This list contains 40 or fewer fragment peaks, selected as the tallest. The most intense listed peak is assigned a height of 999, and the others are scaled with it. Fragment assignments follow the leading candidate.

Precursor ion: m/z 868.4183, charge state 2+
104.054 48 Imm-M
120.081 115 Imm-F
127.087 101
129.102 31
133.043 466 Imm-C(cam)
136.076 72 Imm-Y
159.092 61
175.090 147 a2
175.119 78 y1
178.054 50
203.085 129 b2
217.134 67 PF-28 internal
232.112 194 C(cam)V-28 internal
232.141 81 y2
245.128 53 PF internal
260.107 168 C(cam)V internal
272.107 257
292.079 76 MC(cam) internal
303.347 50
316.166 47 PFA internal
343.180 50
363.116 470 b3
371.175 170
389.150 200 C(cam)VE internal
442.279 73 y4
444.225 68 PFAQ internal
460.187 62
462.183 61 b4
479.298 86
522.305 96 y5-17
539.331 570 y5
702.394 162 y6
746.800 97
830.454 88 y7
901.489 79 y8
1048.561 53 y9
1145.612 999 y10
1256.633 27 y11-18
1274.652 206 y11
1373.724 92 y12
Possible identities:
1. AMC(cam)VEPFAQYPPLGR (confidence 0.99)
Elemental formula: C78H118N20O21S2
Calculated mass: 1734.8222 Da
Precursor error: -0.1 ppm
Backbone bonds with an ion: 12 of 14
Observed mass: 1734.822 Da
Residues the ladder does not order: A1-M2, P12-L13

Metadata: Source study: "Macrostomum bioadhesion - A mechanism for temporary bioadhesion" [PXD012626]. Sample species: Macrostomum lignano. Conditions of this sample: strain: DV1; material: tail tissue; extract: deglycosylated. Enzymatic digestion was performed using trypsin. The instrument was Q Exactive, and the fragmentation method was HCD.